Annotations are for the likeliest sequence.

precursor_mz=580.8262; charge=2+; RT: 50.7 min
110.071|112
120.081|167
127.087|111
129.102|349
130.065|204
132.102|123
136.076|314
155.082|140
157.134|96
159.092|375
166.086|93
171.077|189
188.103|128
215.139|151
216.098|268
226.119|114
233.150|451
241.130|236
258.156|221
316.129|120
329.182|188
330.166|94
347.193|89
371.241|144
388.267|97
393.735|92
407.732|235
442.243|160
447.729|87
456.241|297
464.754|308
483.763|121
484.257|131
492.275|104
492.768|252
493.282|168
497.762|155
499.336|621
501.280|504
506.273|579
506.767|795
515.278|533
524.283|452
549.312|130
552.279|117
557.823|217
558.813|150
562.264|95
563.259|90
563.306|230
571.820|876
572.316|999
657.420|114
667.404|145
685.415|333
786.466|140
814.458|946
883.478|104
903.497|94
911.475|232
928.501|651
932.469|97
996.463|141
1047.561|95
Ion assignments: [(132.10, "y1"), (159.09, "immonium W"), (188.10, "internal NT-CO"), (215.14, "y2-H2O"), (216.10, "internal NT"), (233.15, "y2"), (241.13, "b2-NH3"), (258.16, "b2"), (316.13, "internal WE"), (329.18, "y3-H2O"), (330.17, "y3-NH3"), (347.19, "y3"), (371.24, "b3"), (407.73, "b6++"), (456.24, "b7-NH3++"), (464.75, "b7++"), (499.34, "b4"), (506.27, "b8-H2O++"), (506.77, "b8-NH3++"), (515.28, "b8++"), (571.82, "precursor-H2O++"), (572.32, "precursor-NH3++"), (657.42, "a5"), (667.40, "b5-H2O"), (685.42, "b5"), (786.47, "a6"), (814.46, "b6"), (903.50, "y7"), (911.48, "b7-NH3"), (928.50, "b7")]
Proposed peptides:
* TRLKWENTL: 99%
Modifications: none
Theoretical neutral mass: 1159.6350 Da
Mass error: +2.5 ppm
Intensity explained: 65%
Cleavages seen: 7 of 8
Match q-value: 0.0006
Protein match: Nostrin (NOSTRIN, Q8IVI9)
Location: 197-205

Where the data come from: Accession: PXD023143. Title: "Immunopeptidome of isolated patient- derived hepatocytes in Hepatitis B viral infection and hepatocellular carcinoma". This sample is of Homo sapiens origin. Conditions of this sample: extract: HLA-I bound peptides (immunoprecipitation). No protease digestion was performed before the peptides were measured. For these measurements the instrument was Orbitrap Fusion Lumos and fragmentation was done by HCD.